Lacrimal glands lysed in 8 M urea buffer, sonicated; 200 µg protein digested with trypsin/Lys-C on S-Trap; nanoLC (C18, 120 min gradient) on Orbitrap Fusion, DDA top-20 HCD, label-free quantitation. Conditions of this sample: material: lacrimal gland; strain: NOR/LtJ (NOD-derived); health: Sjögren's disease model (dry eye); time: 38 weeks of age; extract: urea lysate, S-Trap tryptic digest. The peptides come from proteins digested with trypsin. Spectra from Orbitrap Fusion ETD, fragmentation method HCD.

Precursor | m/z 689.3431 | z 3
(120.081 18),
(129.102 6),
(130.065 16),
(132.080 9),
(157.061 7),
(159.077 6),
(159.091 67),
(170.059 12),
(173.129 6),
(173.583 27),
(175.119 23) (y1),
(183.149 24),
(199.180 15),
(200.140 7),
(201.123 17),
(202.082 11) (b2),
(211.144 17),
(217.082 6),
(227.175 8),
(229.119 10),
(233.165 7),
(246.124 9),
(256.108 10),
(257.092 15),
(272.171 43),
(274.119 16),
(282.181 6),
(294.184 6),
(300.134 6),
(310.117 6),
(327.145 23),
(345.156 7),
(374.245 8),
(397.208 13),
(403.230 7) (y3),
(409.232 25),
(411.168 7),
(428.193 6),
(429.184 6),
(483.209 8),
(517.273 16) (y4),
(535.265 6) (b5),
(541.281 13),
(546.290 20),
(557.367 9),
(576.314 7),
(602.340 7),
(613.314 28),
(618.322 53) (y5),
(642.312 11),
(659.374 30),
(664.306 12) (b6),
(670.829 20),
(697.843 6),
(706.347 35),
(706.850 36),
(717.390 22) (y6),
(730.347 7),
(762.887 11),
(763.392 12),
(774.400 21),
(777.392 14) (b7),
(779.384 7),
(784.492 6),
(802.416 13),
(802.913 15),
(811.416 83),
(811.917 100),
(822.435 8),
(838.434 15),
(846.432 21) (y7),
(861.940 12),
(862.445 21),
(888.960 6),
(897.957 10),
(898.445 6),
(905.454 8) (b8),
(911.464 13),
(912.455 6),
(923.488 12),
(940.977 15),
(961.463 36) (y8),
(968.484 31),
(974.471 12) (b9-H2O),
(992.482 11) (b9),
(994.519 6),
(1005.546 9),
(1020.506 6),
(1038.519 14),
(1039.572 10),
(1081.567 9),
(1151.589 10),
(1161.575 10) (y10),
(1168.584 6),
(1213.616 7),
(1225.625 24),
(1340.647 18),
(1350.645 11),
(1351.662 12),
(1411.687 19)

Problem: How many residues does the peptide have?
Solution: The peptide is 18 residues long.

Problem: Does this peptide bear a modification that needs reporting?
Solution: Nope.

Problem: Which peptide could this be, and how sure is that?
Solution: SNPVHEIQSLDEVTNLDR
Estimated confidence: near certain

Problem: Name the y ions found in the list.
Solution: y1, y3, y4, y5, y6, y7, y8 and y10.